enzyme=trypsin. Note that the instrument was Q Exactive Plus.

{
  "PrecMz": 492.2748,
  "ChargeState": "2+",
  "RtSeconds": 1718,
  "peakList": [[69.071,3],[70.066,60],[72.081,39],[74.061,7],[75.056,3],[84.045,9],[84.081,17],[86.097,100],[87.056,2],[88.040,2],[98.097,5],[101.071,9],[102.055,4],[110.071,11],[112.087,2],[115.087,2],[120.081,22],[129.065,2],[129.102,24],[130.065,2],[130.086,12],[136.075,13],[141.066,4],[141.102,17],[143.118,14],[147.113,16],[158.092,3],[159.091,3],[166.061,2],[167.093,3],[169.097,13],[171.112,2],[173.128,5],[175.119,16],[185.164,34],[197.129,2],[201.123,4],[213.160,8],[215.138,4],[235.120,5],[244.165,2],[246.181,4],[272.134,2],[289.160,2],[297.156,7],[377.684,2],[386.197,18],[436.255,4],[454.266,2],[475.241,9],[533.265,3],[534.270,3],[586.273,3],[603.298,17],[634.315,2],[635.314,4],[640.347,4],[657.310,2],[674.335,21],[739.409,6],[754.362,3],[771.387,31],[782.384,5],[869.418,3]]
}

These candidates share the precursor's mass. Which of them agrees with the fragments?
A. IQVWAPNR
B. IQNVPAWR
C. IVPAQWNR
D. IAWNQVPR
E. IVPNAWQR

IVPAQWNR, listed as C. Per candidate, the matched b and y ions number 2 for A, 1 for B, 8 for C, 1 for D and 5 for E.

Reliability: secure, 99%
Peak identities: imm(L/I) = 86.10 | imm(P) = 70.07 | imm(V) = 72.08 | a2 = 185.16 | y6 = 771.39 | y5 = 674.34 | y6^2 = 386.20 | y4 = 603.30 | int(PA-28) = 141.10 | y1 = 175.12 | int(PA) = 169.10 | imm(Q) = 101.07 | imm(Q-17) = 84.05 | y3 = 475.24 | b2 = 213.16 | int(PAQ) = 297.16 | y1-17 = 158.09 | imm(W) = 159.09 | y4-17 = 586.27 | y6-17 = 754.36 | y6-17^2 = 377.68 | y2 = 289.16 | imm(N) = 87.06 | imm(R-17) = 112.09 | int(VP) = 197.13 | y2-17 = 272.13 | y5-17 = 657.31